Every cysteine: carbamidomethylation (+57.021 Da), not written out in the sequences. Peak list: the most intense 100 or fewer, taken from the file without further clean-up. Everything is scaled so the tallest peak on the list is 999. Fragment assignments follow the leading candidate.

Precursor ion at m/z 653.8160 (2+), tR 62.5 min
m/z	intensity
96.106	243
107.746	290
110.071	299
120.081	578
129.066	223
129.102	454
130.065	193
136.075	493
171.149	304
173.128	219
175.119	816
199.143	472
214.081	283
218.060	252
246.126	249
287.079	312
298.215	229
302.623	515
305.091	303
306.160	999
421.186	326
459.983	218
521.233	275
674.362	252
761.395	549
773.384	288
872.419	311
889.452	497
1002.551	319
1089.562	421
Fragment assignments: y1 = 175.119, y2 = 306.160, y3 = 421.186, y6 = 761.395, y7 = 889.452, y8 = 1002.551, y9 = 1089.562, b2 = 218.060, b3 = 305.091, y7-NH3 = 872.419, b3-H2O = 287.079
Possible peptides:
1. GCSLQNLIDMR - confident
Calculated monoisotopic mass: 1305.6169 Da
Matched intensity: 46%
Cleavages seen: 7 of 10
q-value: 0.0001
Protein match: Beta-lactamase-related domain-containing protein (ASPBRDRAFT_49174, A0A1L9U3N7)
Taxon: Aspergillus brasiliensis
Neutral mass: 1305.617 Da
Residues whose order the peaks leave open: G1-C2, N6-I8

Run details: The sample analysed here came from Aspergillus brasiliensis CBS 101740. Sample conditions: strain: CBS 101740; material: conidia; treatment: untreated control; dose: 0 J/cm2. Digestion enzyme: trypsin. What were the spectra measured on? Q Exactive HF.